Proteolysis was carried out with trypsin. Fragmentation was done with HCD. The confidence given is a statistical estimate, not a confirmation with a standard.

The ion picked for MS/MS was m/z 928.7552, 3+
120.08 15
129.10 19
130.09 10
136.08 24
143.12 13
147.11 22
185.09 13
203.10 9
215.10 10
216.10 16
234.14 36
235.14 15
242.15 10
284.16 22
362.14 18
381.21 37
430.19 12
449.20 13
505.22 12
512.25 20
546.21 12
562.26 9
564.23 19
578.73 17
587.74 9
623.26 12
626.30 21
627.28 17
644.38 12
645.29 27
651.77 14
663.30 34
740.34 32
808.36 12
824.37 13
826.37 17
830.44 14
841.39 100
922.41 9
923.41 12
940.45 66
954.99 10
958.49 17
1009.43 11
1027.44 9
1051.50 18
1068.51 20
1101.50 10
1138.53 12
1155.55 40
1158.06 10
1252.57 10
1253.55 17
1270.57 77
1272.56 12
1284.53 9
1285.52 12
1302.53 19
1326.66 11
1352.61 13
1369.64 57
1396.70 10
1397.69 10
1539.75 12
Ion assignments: 147.11 y1, 234.14 y2, 381.21 y3, 512.25 y4, 626.30 y5, 740.34 y6, 841.39 y7, 940.45 y8, 1068.51 y9, 1155.55 y10, 1270.57 y11, 1369.64 y12, 1539.75 y14, 203.10 b2, 449.20 b4, 564.23 b5, 663.30 b6, 826.37 b7, 1027.44 b9, 1302.53 b12, 129.10 y1-18, 130.09 y1-17, 824.37 y7-17, 1138.53 y10-17, 1252.57 y11-18, 1253.55 y11-17, 1352.61 y12-17, 185.09 b2-18, 284.16 b3-18, 645.29 b6-18, 808.36 b7-18, 1009.43 b9-18, 1284.53 b12-18, 215.10 internal DV, 216.10 internal SQ, 242.15 internal AGI, 362.14 internal VM(+15.99)D, 430.19 internal VDSQ, 120.08 F immonium, 136.08 Y immonium, 1285.52 b12-18 iso1
Likeliest peptide: TTVM(+15.99)DVYNSM(+15.99)AGIVDSQVTNNMFSK, 99%
PTMs: oxidation on M4 and oxidation on M10
Molecular formula: C116H186N30O43S3
Precursor error: -0.5 ppm
Explained intensity: 77%
Cleavages seen: 20 of 24
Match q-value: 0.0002